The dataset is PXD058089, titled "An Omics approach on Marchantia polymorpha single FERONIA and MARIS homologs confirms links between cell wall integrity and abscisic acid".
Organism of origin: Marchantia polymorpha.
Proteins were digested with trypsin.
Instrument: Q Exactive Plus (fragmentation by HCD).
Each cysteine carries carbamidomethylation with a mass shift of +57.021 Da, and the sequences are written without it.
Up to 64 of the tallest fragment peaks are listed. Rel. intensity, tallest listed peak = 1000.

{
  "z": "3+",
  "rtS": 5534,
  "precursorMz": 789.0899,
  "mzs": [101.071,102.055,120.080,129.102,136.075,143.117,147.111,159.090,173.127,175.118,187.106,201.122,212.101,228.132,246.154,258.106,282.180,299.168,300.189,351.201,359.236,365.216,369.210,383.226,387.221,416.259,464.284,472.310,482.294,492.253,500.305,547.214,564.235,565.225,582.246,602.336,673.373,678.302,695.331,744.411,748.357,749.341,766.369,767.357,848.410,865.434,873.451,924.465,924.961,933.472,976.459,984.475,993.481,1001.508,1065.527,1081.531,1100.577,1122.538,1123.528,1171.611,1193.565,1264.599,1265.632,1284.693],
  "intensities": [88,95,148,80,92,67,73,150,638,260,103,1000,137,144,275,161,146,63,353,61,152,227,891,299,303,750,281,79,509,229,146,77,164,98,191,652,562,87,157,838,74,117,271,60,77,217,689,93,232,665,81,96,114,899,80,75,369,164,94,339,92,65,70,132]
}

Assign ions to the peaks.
[(175.118, "y1 +R"), (246.154, "y2 +A"), (359.236, "y3 +L"), (416.259, "y4 +G"), (602.336, "y5 +W"), (673.373, "y6 +A"), (744.411, "y7 +A"), (873.451, "y8 +E"), (1001.508, "y9 +Q"), (1100.577, "y10 +V"), (1171.611, "y11 +A"), (1284.693, "y12 +L"), (933.472, "y18++"), (201.122, "b2 +TV"), (300.189, "b3 +V"), (387.221, "b4 +S"), (500.305, "b5 +I"), (984.475, "y9-NH3"), (492.253, "y9-H2O++"), (924.465, "y18-H2O++"), (924.961, "y18-NH3++"), (282.180, "b3-H2O"), (369.210, "b4-H2O"), (482.294, "b5-H2O"), (173.127, "a2"), (472.310, "a5"), (187.106, "internal VS"), (212.101, "internal PN"), (228.132, "internal VQ"), (258.106, "internal QE"), (299.168, "internal AVQ"), (582.246, "internal PNGPSE"), (101.071, "imm. Q"), (102.055, "imm. E"), (159.090, "imm. W")]

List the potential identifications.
{"TVVSIPNGPSELAVQEAAWGLAR": "very high, 99%"}

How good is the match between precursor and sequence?
Theoretical m/z = 789.0885, thus error = +1.7 ppm.

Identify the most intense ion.
The peak at m/z 201.122 is assigned to b2, which represents the first 2 residues (TV), charge 1+.

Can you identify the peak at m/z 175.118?
At m/z 175.118 the ion is y1, which denotes the last residue (R), charge 1+.